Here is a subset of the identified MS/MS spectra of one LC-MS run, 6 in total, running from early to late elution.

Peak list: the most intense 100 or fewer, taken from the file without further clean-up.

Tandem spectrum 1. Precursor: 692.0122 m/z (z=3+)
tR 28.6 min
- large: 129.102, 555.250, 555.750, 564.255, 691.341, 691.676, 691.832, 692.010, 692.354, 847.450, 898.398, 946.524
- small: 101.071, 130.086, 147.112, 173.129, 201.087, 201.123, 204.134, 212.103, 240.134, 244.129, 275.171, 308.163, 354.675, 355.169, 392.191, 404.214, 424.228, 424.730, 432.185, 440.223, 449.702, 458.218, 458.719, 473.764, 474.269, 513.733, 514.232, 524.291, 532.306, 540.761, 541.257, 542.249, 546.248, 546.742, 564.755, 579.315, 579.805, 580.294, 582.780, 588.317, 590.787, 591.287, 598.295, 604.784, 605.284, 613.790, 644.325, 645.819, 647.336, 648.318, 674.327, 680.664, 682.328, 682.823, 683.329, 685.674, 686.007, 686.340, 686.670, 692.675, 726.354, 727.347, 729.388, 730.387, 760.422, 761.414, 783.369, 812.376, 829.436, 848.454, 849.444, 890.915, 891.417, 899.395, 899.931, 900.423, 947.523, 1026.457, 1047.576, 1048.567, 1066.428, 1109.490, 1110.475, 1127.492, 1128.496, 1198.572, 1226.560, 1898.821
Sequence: RPADGTQGDQTVSIDKEAGK selected as M+1
Confidence in the match: 99%
Calculated monoisotopic mass: 2072.0134 Da
Observed mass: 2073.015 Da (M+1 peak)
Annotation:
m/z 147.112: y1
m/z 204.134: y2
m/z 275.171: y3
m/z 404.214: y4
m/z 532.306: y5
m/z 647.336: y6
m/z 760.422: y7
m/z 847.450: y8
m/z 424.228: y8^2+
m/z 946.524: y9
m/z 473.764: y9^2+
m/z 1047.576: y10
m/z 524.291: y10^2+
m/z 588.317: y11^2+
m/z 440.223: b4
m/z 598.295: b6
m/z 726.354: b7
m/z 783.369: b8
m/z 392.191: b8^2+
m/z 898.398: b9
m/z 449.702: b9^2+
m/z 1026.457: b10
m/z 513.733: b10^2+
m/z 1127.492: b11
m/z 564.255: b11^2+
m/z 1226.560: b12
m/z 613.790: b12^2+
m/z 899.931: b17^2+
m/z 129.102: y1-H2O
m/z 130.086: y1-NH3
m/z 829.436: y8-H2O
m/z 579.315: y11-H2O^2+
m/z 579.805: y11-NH3^2+
m/z 212.103: b4-NH3^2+
m/z 354.675: b7-H2O^2+
m/z 355.169: b7-NH3^2+
m/z 1109.490: b11-H2O
m/z 1110.475: b11-NH3
m/z 555.250: b11-H2O^2+
m/z 604.784: b12-H2O^2+
m/z 890.915: b17-H2O^2+
m/z 1198.572: a12
m/z 685.674: parent-H2O^3+
m/z 691.676: parent^3+
m/z 173.129: int. TV-CO
m/z 201.087: int. EA
m/z 201.123: int. TV
m/z 244.129: int. DK
m/z 101.071: immonium Q
m/z 424.730: y8^2+ 13C
m/z 474.269: y9^2+ 13C
m/z 514.232: b10^2+ 13C
m/z 555.750: b11-H2O^2+ 13C
m/z 564.755: b11^2+ 13C
m/z 605.284: b12-H2O^2+ 13C
m/z 686.007: parent-H2O^3+ 13C
m/z 686.340: parent-H2O^3+ 13C2
m/z 686.670: parent-H2O^3+ 13C3
m/z 692.010: parent^3+ 13C
m/z 848.454: y8 13C
m/z 891.417: b17-H2O^2+ 13C
m/z 899.395: b9 13C
m/z 947.523: y9 13C
m/z 1128.496: b11 13C

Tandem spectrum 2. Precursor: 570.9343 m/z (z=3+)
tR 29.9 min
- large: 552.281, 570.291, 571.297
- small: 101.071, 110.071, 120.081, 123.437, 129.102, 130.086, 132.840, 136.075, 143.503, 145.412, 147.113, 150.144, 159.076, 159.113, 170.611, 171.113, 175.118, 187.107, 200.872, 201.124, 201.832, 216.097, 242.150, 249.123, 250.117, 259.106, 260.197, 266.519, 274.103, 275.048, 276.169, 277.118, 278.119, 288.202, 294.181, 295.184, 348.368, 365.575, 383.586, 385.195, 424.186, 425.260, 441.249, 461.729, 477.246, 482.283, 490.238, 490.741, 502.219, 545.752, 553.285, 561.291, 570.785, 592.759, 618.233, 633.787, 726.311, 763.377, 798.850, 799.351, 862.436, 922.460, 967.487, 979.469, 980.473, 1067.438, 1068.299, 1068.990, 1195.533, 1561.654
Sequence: IGASDASEGPNNDGHIR selected as M+1
Confidence in the match: 99%
Calculated monoisotopic mass: 1708.7765 Da
Observed mass: 1709.781 Da (M+1 peak)
Annotation:
m/z 175.118: y1
m/z 288.202: y2
m/z 425.260: y3
m/z 482.283: y4
m/z 922.460: y8
m/z 461.729: y8^2+
m/z 979.469: y9
m/z 490.238: y9^2+
m/z 1195.533: y11
m/z 633.787: y12^2+
m/z 798.850: y16^2+
m/z 171.113: b2
m/z 242.150: b3
m/z 545.752: y10-H2O^2+
m/z 726.311: y14-NH3^2+
m/z 110.071: immonium H
m/z 490.741: y9^2+ 13C
m/z 799.351: y16^2+ 13C
m/z 980.473: y9 13C

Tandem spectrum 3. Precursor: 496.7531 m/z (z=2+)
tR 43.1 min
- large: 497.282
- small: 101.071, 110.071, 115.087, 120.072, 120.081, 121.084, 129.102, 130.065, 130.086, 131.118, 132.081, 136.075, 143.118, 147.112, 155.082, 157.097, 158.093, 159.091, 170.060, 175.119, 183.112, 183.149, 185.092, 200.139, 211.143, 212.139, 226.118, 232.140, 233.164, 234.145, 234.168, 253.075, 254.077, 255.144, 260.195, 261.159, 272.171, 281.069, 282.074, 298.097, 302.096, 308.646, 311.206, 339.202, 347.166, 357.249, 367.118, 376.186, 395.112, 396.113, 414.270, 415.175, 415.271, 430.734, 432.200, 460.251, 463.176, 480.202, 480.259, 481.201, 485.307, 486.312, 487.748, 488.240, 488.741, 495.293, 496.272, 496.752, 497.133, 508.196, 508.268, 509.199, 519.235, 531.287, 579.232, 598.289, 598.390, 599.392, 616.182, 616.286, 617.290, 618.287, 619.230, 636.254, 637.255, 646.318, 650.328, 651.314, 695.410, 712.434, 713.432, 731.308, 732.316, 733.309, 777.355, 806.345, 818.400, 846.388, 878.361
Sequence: C[Pyro-carbamidomethyl]HNIAGPLK
Confidence in the match: 90%
Calculated monoisotopic mass: 991.4909 Da
Observed mass: 991.492 Da
Annotation:
m/z 147.112: y1
m/z 260.195: y2
m/z 357.249: y3
m/z 414.270: y4
m/z 485.307: y5
m/z 598.390: y6
m/z 712.434: y7
m/z 281.069: b2
m/z 395.112: b3
m/z 508.196: b4
m/z 579.232: b5
m/z 636.254: b6
m/z 733.309: b7
m/z 846.388: b8
m/z 129.102: y1-H2O
m/z 130.086: y1-NH3
m/z 695.410: y7-NH3
m/z 619.230: b6-NH3
m/z 253.075: a2
m/z 367.118: a3
m/z 480.202: a4
m/z 818.400: a8
m/z 487.748: parent-H2O^2+
m/z 488.240: parent-NH3^2+
m/z 496.752: parent^2+
m/z 155.082: int. GP
m/z 183.149: int. PL-CO
m/z 211.143: int. PL
m/z 226.118: int. AGP
m/z 339.202: int. IAGP
m/z 110.071: immonium H
m/z 254.077: a2 13C
m/z 282.074: b2 13C
m/z 396.113: b3 13C
m/z 415.271: y4 13C
m/z 481.201: a4 13C
m/z 486.312: y5 13C
m/z 488.741: parent-NH3^2+ 13C
m/z 509.199: b4 13C
m/z 599.392: y6 13C
m/z 637.255: b6 13C
m/z 713.432: y7 13C

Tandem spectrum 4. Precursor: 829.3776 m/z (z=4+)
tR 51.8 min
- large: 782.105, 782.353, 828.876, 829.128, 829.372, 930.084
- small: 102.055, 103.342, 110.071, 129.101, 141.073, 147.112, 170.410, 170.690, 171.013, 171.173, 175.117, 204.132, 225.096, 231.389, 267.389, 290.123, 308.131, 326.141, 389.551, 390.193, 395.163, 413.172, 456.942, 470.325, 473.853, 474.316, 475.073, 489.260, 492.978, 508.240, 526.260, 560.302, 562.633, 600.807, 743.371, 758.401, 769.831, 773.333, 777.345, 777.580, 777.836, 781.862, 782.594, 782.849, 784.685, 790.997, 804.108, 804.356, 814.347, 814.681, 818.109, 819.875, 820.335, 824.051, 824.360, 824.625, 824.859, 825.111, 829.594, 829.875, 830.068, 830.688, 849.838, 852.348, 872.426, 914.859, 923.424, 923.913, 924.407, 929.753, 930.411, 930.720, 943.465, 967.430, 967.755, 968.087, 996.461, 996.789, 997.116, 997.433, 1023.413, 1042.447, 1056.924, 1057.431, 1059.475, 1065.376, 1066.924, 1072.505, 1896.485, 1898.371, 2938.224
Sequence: TSHSLPAEDREEDAC[Carbamidomethyl]ELGDKEANPTAVGEGK selected as M+2
Confidence in the match: 99%
Calculated monoisotopic mass: 3311.4848 Da
Observed mass: 3313.481 Da (M+2 peak)
Annotation:
m/z 147.112: y1
m/z 204.132: y2
m/z 390.193: y4
m/z 489.260: y5
m/z 560.302: y6
m/z 758.401: y8
m/z 872.426: y9
m/z 943.465: y10
m/z 1072.505: y11
m/z 600.807: y12^2+
m/z 743.371: y15^2+
m/z 923.424: y18^2+
m/z 967.430: y27^3+
m/z 326.141: b3
m/z 413.172: b4
m/z 526.260: b5
m/z 769.831: b14^2+
m/z 849.838: b15^2+
m/z 1056.924: b19^2+
m/z 814.347: b22^3+
m/z 852.348: b23^3+
m/z 129.101: y1-H2O
m/z 308.131: b3-H2O
m/z 395.163: b4-H2O
m/z 508.240: b5-H2O
m/z 824.360: parent-H2O^4+
m/z 102.055: immonium E
m/z 110.071: immonium H
m/z 814.681: b22^3+ 13C
m/z 1057.431: b19^2+ 13C

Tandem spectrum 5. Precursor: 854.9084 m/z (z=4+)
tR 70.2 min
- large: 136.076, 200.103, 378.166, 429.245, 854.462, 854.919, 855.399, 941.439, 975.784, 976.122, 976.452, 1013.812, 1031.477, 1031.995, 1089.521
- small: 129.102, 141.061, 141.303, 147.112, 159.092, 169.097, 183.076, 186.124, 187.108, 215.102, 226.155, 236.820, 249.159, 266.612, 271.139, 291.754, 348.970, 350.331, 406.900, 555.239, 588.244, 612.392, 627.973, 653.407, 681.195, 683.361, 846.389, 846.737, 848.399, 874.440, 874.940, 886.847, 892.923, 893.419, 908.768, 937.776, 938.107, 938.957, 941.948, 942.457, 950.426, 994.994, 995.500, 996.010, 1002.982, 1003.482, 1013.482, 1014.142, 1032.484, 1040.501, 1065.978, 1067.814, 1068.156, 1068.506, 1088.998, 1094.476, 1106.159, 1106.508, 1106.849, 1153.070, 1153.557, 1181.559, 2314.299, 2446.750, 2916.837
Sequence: VDYLDSGEMTPKPTPPPPYKGDGGGMNGGAPGAGK selected as M+1
Confidence in the match: 90%
Calculated monoisotopic mass: 3414.5860 Da
Observed mass: 3415.604 Da (M+1 peak)
Annotation:
m/z 147.112: y1
m/z 429.245: y5
m/z 892.923: y20^2+
m/z 941.439: y21^2+
m/z 627.973: y21^3+
m/z 1040.501: y23^2+
m/z 1153.070: y25^2+
m/z 975.784: y31^3+
m/z 1013.482: y32^3+
m/z 215.102: b2
m/z 378.166: b3
m/z 129.102: y1-H2O
m/z 186.124: y2-H2O
m/z 1031.995: y23-NH3^2+
m/z 187.108: a2
m/z 136.076: immonium Y
m/z 893.419: y20^2+ 13C
m/z 941.948: y21^2+ 13C
m/z 942.457: y21^2+ 13C2
m/z 976.122: y31^3+ 13C
m/z 976.452: y31^3+ 13C2
m/z 1013.812: y32^3+ 13C
m/z 1014.142: y32^3+ 13C2

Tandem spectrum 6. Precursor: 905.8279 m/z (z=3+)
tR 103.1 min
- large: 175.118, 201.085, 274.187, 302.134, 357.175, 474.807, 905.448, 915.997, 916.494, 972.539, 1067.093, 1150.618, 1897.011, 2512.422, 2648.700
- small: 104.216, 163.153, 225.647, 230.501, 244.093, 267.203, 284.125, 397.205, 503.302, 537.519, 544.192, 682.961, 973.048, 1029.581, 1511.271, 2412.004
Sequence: EATIDQLLPIFLELLKDEFPDVR selected as M+1
Confidence in the match: 90%
Calculated monoisotopic mass: 2713.4578 Da
Observed mass: 2714.462 Da (M+1 peak)
Annotation:
m/z 175.118: y1
m/z 274.187: y2
m/z 915.997: y15^2+
m/z 972.539: y16^2+
m/z 1150.618: y19^2+
m/z 201.085: b2
m/z 302.134: b3
m/z 284.125: b3-H2O
m/z 397.205: b4-H2O
m/z 244.093: int. DQ
m/z 357.175: int. IDQ
m/z 916.494: y15^2+ 13C
m/z 973.048: y16^2+ 13C

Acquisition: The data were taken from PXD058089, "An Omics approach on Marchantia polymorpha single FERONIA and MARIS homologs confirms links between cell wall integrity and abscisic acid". Species: Marchantia polymorpha. The sample: run type: fraction series; material: thallus with rhizoids; pooled conditions: Tak-1, Tak-2, Mpfer-1, Mpmri-1; extract: strong cation exchange fractionation; fraction: SCX fraction 7. For digestion, trypsin was used. Instrument used: Q Exactive Plus. Fragmentation used: HCD.